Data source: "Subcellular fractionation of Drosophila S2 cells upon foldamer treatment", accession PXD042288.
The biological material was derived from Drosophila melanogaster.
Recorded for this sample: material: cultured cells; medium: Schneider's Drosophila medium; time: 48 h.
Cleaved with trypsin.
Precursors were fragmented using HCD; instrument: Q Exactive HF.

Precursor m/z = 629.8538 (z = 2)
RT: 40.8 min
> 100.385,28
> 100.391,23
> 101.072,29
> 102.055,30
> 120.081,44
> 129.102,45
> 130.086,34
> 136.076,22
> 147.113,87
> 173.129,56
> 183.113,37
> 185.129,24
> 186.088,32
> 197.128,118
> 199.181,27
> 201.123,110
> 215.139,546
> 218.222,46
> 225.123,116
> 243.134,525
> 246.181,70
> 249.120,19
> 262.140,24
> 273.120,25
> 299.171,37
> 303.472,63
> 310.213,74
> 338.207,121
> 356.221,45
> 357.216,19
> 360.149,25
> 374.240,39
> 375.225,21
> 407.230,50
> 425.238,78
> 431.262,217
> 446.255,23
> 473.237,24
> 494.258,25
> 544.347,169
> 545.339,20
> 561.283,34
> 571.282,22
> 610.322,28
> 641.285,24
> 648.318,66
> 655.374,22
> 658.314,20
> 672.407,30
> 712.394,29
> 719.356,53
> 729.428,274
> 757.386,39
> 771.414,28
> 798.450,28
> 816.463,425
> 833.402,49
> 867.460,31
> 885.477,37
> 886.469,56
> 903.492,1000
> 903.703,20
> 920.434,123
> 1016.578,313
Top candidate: ELISSGQLGQVK (prob. 99%)
Modifications: none
Elemental formula: C54H95N15O19
Calculated monoisotopic mass: 1257.6929 Da
Share of listed intensity explained: 80%
Bonds covered: 10 of 11
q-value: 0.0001
Measured neutral mass: 1257.693 Da
Residues the ladder does not order: E1-L2
Ions assigned:
147.113  y1
246.181  y2
374.240  y3
431.262  y4
544.347  y5
672.407  y6
729.428  y7
816.463  y8
903.492  y9
1016.578  y10
243.134  b2
356.221  b3
885.477  b9
129.102  y1-H2O
130.086  y1-NH3
357.216  y3-NH3
655.374  y6-NH3
712.394  y7-NH3
798.450  y8-H2O
886.469  y9-NH3
225.123  b2-H2O
338.207  b3-H2O
425.238  b4-H2O
867.460  b9-H2O
102.055  a1
215.139  a2
173.129  internal IS-CO
183.113  internal IS-H2O
186.088  internal GQ
201.123  internal IS
273.120  internal SGQ
299.171  internal GQL
101.072  immonium Q